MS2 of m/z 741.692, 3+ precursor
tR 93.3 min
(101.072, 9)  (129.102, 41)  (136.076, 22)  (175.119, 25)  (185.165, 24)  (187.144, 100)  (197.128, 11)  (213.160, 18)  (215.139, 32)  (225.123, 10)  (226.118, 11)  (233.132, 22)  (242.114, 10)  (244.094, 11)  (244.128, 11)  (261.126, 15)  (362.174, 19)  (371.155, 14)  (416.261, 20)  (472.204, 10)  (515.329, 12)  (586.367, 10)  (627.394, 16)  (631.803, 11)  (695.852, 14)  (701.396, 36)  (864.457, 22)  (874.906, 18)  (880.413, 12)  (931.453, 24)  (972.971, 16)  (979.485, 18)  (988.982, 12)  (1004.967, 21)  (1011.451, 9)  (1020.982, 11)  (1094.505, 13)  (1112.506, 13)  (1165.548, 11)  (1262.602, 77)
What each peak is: 175.119: y_1 +R; 416.261: y_3 +LQ; 515.329: y_4 +V; 586.367: y_5 +A; 701.396: y_6 +S[+27.9949]; 864.457: y_7 +Y; 979.485: y_8 +D; 1094.505: y_9 +D; 1165.548: y_10 +A; 1262.602: y_11 +P; 631.803: y_11^2; 695.852: y_12^2 +K; 874.906: y_15^2 +NED; 931.453: y_16^2 +L; 1004.967: y_17^2 +M[+15.9949]; 215.139: b_2 +TL; 362.174: b_3 +M[+15.9949]; 972.971: y_17-CH4SO^2; 197.128: b_2-H2O; 187.144: a_2; 185.165: internal VL-CO; 213.160: internal VL; 233.132: internal LM[+15.9949]-CO; 244.094: internal NE; 244.128: internal DK; 261.126: internal LM[+15.9949]; 472.204: internal LNED; 101.072: immonium Q; 136.076: immonium Y
First choice: TLM[+15.9949]LNEDKPADDYS[+27.9949]AVLQR [90%]
Chemical formula: C94H151N25O35S
Theoretical neutral mass: 2222.0525 Da
Intensity explained: 80%
Protein match: Sarcalumenin (Srl, Q7TQ48)
Protein positions: 40-58

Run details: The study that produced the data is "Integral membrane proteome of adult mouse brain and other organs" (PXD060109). The sample comes from Mus musculus. Sample details: genotype: wild type; material: heart; extract: integral membrane fraction (carbonate-extracted); time: adult. The protease used was trypsin.